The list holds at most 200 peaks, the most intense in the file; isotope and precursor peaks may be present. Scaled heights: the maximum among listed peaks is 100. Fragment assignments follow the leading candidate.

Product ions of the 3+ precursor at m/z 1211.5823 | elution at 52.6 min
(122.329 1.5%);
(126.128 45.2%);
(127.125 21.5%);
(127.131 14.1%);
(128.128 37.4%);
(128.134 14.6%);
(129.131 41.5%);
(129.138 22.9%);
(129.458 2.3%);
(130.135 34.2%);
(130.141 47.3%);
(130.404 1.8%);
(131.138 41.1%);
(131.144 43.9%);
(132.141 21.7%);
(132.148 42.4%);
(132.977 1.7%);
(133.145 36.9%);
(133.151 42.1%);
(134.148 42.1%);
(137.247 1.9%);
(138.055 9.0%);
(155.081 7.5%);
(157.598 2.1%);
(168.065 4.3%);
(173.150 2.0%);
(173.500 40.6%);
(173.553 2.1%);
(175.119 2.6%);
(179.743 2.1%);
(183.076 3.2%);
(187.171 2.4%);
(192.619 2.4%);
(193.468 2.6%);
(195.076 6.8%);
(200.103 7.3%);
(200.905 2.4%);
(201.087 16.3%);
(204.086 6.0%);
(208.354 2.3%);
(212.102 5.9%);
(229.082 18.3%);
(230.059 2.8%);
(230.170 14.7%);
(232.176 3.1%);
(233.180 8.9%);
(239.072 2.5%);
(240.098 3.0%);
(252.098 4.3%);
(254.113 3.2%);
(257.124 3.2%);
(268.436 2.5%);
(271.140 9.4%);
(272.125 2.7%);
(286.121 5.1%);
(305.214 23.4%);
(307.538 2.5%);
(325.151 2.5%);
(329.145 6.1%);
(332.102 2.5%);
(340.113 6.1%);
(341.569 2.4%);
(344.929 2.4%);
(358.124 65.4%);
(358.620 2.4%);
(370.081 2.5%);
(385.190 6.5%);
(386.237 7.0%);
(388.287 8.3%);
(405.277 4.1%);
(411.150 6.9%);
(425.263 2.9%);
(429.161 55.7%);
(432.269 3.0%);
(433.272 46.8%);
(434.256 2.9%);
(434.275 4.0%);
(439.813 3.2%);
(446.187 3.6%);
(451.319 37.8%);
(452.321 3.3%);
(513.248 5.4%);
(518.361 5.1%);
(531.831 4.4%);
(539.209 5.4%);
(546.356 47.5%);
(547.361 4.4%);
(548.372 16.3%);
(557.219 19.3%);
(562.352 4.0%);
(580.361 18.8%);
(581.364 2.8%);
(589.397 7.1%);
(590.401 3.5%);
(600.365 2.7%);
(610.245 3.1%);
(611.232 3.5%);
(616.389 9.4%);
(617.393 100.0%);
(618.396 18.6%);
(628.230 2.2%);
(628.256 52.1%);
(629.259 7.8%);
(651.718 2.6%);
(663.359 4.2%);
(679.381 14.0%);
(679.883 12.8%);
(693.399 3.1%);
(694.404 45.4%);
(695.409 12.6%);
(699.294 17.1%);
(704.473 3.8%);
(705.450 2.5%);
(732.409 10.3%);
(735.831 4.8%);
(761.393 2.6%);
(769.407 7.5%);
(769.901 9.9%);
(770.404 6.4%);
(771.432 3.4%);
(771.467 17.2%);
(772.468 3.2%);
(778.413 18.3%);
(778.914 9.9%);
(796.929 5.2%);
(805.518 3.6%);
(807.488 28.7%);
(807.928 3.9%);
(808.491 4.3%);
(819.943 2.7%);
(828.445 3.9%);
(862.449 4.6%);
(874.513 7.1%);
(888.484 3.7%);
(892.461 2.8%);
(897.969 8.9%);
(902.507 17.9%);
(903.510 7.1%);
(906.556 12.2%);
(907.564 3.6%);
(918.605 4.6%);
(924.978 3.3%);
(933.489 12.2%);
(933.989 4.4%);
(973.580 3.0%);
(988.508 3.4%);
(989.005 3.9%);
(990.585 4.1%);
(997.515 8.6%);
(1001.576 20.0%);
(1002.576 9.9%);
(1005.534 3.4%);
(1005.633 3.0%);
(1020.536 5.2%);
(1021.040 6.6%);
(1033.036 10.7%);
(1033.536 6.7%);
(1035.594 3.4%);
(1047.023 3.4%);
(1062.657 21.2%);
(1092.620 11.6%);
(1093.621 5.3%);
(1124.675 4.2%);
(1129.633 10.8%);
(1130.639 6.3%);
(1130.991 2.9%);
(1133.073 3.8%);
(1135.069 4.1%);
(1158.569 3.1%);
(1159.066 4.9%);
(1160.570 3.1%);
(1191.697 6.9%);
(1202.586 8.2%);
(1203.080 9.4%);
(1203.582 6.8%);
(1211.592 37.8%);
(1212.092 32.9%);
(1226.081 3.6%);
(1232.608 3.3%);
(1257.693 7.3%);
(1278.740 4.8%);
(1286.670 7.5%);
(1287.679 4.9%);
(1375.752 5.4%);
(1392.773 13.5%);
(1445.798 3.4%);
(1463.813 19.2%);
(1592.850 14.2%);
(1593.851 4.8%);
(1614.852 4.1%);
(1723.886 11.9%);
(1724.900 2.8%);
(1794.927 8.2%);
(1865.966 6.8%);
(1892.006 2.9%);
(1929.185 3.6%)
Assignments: 451.319 [y1], 580.361 [y2], 694.404 [y3], 807.488 [y4], 906.556 [y5], 1035.594 [y6], 1092.620 [y7], 433.272 [b1], 546.356 [b2], 617.393 [b3], 771.467 [b5], 902.507 [b6], 1001.576 [b7], 1129.633 [b8], 1257.693 [b9], 562.352 [y2-H2O], 600.365 [b3-NH3], 405.277 [a1], 518.361 [a2], 589.397 [a3], 874.513 [a6], 973.580 [a7], 286.121 [int(PGM)], 332.102 [int(C[Carbamidomethyl]NG)], 385.190 [int(PGMV)], 513.248 [int(PGMVQ)], 305.214 [whole tag], 126.128 [reporter], 127.125 [reporter], 127.131 [reporter], 128.128 [reporter], 128.134 [reporter], 129.131 [reporter], 129.138 [reporter], 130.135 [reporter], 130.141 [reporter], 131.138 [reporter], 131.144 [reporter], 132.141 [reporter], 132.148 [reporter], 133.145 [reporter], 133.151 [reporter], 134.148 [reporter], 434.275 [b1 13C], 452.321 [y1 13C], 547.361 [b2 13C], 581.364 [y2 13C], 590.401 [a3 13C], 618.396 [b3 13C], 695.409 [y3 13C], 772.468 [b5 13C], 808.491 [y4 13C], 903.510 [b6 13C], 907.564 [y5 13C], 1002.576 [b7 13C], 1093.621 [y7 13C], 1130.639 [b8 13C]
Shortlist:
* [TMTpro]-QLAPGMVQQM[Oxidation]QSVC[Carbamidomethyl]SDC[Carbamidomethyl]NGEGEVINEK[TMTpro] (99%)
PTMs: a TMTpro tag on the N-terminus, oxidation on M10, carbamidomethylation on C14, carbamidomethylation on C17 and a TMTpro tag on K27 | Monoisotopic mass: 3631.7236 Da | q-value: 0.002 | Organism: Rattus norvegicus | Observed mass: 3631.725 Da | Residues whose order the peaks leave open: P4-G5, M10-E20

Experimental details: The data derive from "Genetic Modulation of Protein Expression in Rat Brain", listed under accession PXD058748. The sample analysed here came from Rattus norvegicus. Conditions of this sample: material: whole brain. The protease here was trypsin. Fragmentation was carried out by HCD, with Orbitrap Fusion as the instrument.